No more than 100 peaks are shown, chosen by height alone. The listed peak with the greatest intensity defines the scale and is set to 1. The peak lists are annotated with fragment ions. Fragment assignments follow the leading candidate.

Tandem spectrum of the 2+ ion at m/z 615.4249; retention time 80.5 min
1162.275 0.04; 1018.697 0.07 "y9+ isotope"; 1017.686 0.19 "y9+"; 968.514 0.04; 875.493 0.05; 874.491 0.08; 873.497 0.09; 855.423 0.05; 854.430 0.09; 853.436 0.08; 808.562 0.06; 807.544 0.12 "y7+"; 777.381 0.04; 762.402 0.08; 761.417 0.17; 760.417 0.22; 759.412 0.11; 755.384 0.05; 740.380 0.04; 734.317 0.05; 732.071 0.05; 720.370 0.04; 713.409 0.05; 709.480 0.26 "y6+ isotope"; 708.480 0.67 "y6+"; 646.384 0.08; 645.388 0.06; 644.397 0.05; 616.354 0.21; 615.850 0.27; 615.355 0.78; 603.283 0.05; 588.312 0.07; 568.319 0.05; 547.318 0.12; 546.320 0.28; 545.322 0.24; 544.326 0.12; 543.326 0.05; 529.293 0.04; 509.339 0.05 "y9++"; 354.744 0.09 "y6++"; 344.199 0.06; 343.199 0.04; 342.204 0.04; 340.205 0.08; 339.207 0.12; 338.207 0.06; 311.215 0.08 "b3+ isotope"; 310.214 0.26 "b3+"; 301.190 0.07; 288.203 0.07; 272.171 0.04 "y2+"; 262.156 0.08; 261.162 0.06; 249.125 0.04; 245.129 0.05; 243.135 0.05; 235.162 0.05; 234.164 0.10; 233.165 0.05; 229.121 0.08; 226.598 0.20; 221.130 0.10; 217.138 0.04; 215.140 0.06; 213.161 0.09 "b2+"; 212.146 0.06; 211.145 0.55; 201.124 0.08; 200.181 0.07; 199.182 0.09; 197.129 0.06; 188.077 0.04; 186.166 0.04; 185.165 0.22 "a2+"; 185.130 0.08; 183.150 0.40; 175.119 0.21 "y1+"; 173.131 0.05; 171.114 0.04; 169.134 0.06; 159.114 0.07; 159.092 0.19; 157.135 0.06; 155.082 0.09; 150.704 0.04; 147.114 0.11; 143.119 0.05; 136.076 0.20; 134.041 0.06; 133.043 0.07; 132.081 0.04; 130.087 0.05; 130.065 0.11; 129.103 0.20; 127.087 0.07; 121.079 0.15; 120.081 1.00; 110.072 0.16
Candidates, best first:
1. VLPLVPLLIPR - 98%
Modifications: none; Matched intensity: 19%; Bonds covered: 6 of 10; Stretches of unproven order: V1-L2, P6-I9

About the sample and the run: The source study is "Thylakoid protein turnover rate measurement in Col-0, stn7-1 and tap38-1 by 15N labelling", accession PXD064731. Species: Arabidopsis thaliana. Recorded for this sample: strain: Col-0; genotype: wild type; treatment: 15N metabolic labelling. Proteins were cut into peptides with trypsin. Spectra were recorded on Orbitrap Exploris 240 using HCD fragmentation.